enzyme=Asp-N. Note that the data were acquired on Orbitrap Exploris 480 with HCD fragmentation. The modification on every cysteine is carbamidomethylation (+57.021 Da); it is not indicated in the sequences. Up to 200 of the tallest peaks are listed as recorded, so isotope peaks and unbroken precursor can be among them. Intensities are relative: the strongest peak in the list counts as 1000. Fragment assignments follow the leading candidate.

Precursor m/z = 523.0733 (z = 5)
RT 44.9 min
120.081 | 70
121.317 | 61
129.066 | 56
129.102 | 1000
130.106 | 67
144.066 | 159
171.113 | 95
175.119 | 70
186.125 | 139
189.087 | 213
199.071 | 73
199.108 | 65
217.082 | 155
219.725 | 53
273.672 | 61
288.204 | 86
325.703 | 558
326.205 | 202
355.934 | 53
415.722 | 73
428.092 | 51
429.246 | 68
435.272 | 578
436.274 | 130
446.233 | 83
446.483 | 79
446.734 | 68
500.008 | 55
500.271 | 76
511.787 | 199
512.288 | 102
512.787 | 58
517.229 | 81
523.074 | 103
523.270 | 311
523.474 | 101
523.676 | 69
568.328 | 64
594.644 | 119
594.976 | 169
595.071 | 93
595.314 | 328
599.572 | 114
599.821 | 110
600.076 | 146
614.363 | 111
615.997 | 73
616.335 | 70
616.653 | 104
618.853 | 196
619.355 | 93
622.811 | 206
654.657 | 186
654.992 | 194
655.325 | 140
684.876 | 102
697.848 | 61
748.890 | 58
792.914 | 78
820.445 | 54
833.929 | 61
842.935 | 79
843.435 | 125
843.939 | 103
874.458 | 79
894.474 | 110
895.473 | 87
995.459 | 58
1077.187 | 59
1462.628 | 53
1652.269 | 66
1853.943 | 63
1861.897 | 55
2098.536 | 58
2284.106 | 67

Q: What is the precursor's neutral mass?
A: 2610.330 Da, where the mass equals 5 times (m/z − 1.00728).

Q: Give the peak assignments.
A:
m/z 175.119: y1
m/z 288.204: y2
m/z 435.272: y3
m/z 325.703: y5²⁺
m/z 894.474: y7
m/z 511.787: y8²⁺
m/z 568.328: y9²⁺
m/z 618.853: y10²⁺
m/z 748.890: y12²⁺
m/z 842.935: y14²⁺
m/z 594.644: y15³⁺
m/z 217.082: b2
m/z 517.229: b5
m/z 415.722: b8²⁺
m/z 622.811: b12²⁺
m/z 654.657: b18³⁺
m/z 273.672: y4-NH3²⁺
m/z 833.929: y14-H2O²⁺
m/z 199.071: b2-H2O
m/z 189.087: a2
m/z 523.074: precursor⁵⁺
m/z 171.113: int PT-CO
m/z 186.125: int GK
m/z 199.108: int PT
m/z 429.246: int KDGK
m/z 120.081: Imm-F
m/z 326.205: y5²⁺+i
m/z 436.274: y3+i
m/z 512.288: y8²⁺+i
m/z 512.787: y8²⁺+2i
m/z 523.270: precursor⁵⁺+i
m/z 523.474: precursor⁵⁺+2i
m/z 523.676: precursor⁵⁺+3i
m/z 594.976: y15³⁺+i
m/z 595.314: y15³⁺+2i
m/z 619.355: y10²⁺+i
m/z 654.992: b18³⁺+i
m/z 655.325: b18³⁺+2i
m/z 843.435: y14²⁺+i
m/z 843.939: y14²⁺+2i
m/z 895.473: y7+i

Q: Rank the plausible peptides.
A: DTGKDGKKPTSEMTIKEDSKFIR
ID confidence: 99%

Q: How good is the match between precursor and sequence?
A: theoretical_mz=523.0737; error=-0.8 ppm.

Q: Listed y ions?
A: y1, y2, y3, y5, y7, y8, y9, y10, y12, y14 and y15.

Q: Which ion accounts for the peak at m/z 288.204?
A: m/z 288.204: y2, the last 2 residues (IR), charge 1+.

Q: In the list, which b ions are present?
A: b2, b5, b8, b12 and b18.